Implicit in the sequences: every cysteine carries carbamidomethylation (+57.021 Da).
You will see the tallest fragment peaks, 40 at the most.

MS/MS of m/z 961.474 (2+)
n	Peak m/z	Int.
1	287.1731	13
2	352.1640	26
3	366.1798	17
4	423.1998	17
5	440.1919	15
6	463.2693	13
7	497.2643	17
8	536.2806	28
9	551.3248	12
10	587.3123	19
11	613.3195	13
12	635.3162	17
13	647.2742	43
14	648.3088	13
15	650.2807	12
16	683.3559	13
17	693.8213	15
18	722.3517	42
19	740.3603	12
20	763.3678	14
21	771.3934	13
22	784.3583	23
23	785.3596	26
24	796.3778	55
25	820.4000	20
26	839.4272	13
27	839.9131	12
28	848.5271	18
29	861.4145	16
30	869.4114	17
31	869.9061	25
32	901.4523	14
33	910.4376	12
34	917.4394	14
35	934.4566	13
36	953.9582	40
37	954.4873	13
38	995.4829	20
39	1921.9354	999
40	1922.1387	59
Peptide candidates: {"AIFFGFSGTPIHEENQK": "very likely, 90%"}
PTMs: none; Protein match: Type I restriction enzyme endonuclease subunit (Amuc_1913, B2UNL0); Residues: 428-444; Taxon: Akkermansia muciniphila; Measured neutral mass: 1920.933 Da
Fragment ions:
mz,ion
536.2806,b5
683.3559,b6
722.3517,y13++
784.3583,y6
869.4114,y15++
869.9061,y15++ iso1
910.4376,b9-H2O
917.4394,y16-NH3++
1921.9354,prec

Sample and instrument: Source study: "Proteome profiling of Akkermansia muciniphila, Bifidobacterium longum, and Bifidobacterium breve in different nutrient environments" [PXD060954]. The sample was obtained from Akkermansia muciniphila ATCC BAA-835. Recorded for this sample: strain: ATCC BAA-835; treatment: monoculture; medium: BHI base medium; material: cell pellet; time: 24 h. The enzyme used for digestion was trypsin. Which instrument? timsTOF Pro.